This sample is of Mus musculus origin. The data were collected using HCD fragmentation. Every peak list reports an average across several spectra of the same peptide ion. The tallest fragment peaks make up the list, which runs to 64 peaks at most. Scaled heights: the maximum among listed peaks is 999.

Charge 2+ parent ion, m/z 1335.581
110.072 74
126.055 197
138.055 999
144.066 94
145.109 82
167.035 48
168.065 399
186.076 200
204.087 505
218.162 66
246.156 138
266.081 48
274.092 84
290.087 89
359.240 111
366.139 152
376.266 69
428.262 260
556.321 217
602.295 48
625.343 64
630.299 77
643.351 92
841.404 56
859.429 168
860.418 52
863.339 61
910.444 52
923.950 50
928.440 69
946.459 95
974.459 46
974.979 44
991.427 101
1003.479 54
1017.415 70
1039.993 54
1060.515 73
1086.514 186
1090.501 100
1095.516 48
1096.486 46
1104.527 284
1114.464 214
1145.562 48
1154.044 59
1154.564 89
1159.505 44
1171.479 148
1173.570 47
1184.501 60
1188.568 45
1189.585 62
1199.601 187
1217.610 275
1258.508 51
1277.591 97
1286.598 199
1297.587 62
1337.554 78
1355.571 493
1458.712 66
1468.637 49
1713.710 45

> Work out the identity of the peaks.
H immonium (110.072); whole tag (145.109); a1 (218.162); b1 (246.156); y2 (266.081); b2 (359.240); b3-H3PO4 (428.262); b4-H3PO4 (556.321); b5-H3PO4 (643.351); b7-H3PO4 (859.429); b7-H3PO4 13C (860.418); y7 (863.339); b18-H3PO4++ (923.950); b8-H3PO4 (946.459); b19-H3PO4++ (974.459); b9-H3PO4 (1003.479); y9 (1017.415); b20-H3PO4++ (1039.993); b10-H3PO4 (1104.527); y10 (1114.464); b22-H3PO4++ (1154.044); b22-H3PO4++ 13C (1154.564); y11 (1171.479); b10-H2O (1184.501); b11-H3PO4 (1217.610); y12 (1258.508); precursor-H3PO4++ (1286.598); b11-H2O (1297.587); y13-H2O (1337.554); y13 (1355.571); b14-H3PO4 (1458.712); y14 (1468.637); y17 (1713.710)

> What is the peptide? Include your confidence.
[iTRAQ4plex]-TLS[Phospho]QSSESGTLPSGPPGHTMEVSC[Carbamidomethyl]
Assignment confidence: good

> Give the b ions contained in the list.
b1 and b2.

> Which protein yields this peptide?
Protein NDRG2 (Ndrg2, Q9QYG0), residues 348 to 371.